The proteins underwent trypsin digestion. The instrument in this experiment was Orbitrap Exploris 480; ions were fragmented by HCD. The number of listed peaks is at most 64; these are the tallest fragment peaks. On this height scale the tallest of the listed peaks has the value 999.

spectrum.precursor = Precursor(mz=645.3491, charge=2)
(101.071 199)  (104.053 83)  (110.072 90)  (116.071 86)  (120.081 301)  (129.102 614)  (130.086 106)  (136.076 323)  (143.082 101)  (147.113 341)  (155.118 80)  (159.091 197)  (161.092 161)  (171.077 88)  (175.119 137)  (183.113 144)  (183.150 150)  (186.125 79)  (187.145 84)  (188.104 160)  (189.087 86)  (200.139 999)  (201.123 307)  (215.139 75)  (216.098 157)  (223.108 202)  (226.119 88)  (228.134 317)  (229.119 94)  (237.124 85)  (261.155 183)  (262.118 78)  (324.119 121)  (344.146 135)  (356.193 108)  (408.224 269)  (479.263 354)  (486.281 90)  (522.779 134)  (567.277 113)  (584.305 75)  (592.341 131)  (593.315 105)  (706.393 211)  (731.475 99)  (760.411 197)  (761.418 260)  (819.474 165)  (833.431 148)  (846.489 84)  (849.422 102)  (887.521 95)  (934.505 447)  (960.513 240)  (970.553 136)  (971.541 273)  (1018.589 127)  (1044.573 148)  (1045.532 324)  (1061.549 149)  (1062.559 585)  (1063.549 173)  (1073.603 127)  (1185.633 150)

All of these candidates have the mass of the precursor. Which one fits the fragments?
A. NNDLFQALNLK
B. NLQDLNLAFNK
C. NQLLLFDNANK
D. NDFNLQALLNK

Candidate B. b and y ions with a match: 1 for A, 12 for B, 4 for C and 2 for D.

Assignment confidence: very high, 99%
Assignments: 147.113 y(1)+; 261.155 y(2)+; 408.224 y(3)+; 479.263 y(4)+; 592.341 y(5)+; 706.393 y(6)+; 819.474 y(7)+; 934.505 y(8)+; 1062.559 y(9)+; 228.134 b(2)+; 356.193 b(3)+; 584.305 b(5)+; 129.102 y(1)-H2O+; 130.086 y(1)-NH3+; 1045.532 y(9)-NH3+; 522.779 y(9)-H2O++; 567.277 b(5)-NH3+; 200.139 a(2)+; 201.123 internal-DL-CO; 229.119 internal-DL; 262.118 internal-FN; 101.071 Q immonium; 120.081 F immonium